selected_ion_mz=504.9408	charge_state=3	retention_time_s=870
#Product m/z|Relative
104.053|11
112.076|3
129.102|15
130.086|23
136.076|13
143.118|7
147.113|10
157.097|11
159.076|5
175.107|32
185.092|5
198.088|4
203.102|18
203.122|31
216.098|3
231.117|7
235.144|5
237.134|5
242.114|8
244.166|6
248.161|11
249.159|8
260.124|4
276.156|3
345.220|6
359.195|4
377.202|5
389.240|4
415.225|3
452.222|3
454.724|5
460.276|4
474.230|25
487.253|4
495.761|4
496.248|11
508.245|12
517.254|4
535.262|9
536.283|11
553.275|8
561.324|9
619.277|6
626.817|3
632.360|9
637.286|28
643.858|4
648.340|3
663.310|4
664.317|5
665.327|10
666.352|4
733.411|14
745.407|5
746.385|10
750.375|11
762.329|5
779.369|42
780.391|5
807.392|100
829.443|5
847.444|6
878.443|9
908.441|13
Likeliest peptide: VHNTTINTATAIEK
ID confidence: firm
Mass error: +4.1 ppm
Intensity explained: 21%
Bonds covered: 11 of 13
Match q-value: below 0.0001
Order taken from the database: V1-H2, N3-T4
Peak labels: y1-H2O 129.102, y1-NH3 130.086, y1 147.113, b2 237.134, y2 276.156, y3 389.240, y8-H2O^2+ 415.225, b4 452.222, y4 460.276, b5-H2O 535.262, b5 553.275, y5 561.324, y6 632.360, b6-H2O 648.340, b6 666.352, y7 733.411, b7 780.391, y8-H2O 829.443, y8 847.444
Apparently also in the isolation window: TTGIEMETK (2+, m/z 505.25): b2 203.102, y2 248.161, b3 260.124, y3 377.202, y4 508.245, y5 637.286, b7 762.329, y7 807.392, y8 908.441

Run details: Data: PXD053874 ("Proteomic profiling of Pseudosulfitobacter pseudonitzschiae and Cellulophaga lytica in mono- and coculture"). Species listed for the study: Cellulophaga lytica and Pseudosulfitobacter pseudonitzschiae. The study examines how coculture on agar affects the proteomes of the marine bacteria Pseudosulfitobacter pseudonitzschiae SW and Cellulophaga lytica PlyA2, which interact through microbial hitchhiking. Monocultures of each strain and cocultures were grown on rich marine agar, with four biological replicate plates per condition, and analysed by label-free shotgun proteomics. Sample conditions: material: cells from agar colonies; medium: RMAR agar (1.2% agar). Enzyme: trypsin. MS2 spectra: HCD, acquired on Orbitrap Exploris 480.